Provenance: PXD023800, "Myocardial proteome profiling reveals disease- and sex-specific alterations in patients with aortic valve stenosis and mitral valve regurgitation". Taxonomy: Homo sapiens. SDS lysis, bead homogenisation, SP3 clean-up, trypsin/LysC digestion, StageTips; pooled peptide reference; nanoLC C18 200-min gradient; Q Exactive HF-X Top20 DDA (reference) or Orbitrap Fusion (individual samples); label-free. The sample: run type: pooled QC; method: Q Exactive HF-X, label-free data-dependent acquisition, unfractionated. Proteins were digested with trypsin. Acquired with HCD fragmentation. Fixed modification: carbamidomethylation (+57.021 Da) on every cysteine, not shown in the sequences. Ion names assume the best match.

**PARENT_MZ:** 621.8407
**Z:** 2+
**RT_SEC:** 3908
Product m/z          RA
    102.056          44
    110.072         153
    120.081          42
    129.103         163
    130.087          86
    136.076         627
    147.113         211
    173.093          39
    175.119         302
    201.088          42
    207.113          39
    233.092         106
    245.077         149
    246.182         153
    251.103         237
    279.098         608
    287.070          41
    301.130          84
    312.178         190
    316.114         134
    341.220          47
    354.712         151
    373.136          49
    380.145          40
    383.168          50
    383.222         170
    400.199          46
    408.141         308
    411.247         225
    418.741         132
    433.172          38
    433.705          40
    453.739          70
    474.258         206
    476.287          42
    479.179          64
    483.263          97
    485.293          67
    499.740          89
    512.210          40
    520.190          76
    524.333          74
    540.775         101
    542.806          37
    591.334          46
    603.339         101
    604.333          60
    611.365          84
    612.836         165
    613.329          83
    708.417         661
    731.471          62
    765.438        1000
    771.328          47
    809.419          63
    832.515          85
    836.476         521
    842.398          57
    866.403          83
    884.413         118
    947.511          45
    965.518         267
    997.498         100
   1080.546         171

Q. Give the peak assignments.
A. 147.113 -> y(1), 246.182 -> y(2), 731.471 -> y(7), 832.515 -> y(8), 485.293 -> y(9) 2+, 542.806 -> y(10) 2+, 512.210 -> b(5), 771.328 -> b(8), 884.413 -> b(9), 997.498 -> b(10), 129.103 -> y(1)-H2O, 130.087 -> y(1)-NH3, 476.287 -> y(9)-H2O 2+, 866.403 -> b(9)-H2O, 433.705 -> b(9)-H2O 2+, 612.836 -> prec-H2O 2+, 613.329 -> prec-NH3 2+, 110.072 -> imm(H)

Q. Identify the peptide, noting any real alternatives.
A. GTDHTSATLIVK [secure]

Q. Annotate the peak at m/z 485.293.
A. For m/z 485.293, the assignment is y(9) 2+: the last 9 residues (HTSATLIVK), charge 2+.

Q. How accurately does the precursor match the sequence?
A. That is an error of +4.2 ppm, since the calculated m/z is 621.8381.

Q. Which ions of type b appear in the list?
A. b5, b8, b9 and b10.